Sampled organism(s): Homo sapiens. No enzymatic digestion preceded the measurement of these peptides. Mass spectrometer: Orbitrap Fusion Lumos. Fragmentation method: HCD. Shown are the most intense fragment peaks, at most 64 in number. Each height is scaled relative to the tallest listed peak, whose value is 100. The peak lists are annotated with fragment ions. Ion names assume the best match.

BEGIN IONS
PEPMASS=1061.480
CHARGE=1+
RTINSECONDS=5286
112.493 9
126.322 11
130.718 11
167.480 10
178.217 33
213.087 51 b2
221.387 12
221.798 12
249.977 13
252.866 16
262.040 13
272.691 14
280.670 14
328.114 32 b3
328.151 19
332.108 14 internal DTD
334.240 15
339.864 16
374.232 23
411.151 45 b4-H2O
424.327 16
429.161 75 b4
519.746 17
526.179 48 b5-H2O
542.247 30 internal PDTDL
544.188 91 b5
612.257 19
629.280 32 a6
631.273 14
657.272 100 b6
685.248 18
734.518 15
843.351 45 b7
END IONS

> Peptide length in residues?
Number of residues: 9.

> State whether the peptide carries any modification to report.
None to report.

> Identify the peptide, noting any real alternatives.
1. DPDTDLWSL | 99%

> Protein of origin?
Kelch-like protein 21 (KLHL21, Q9UJP4), residues 442 to 450.

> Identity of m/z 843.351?
At m/z 843.351: b7, corresponding to the first 7 residues (DPDTDLW), charge 1+.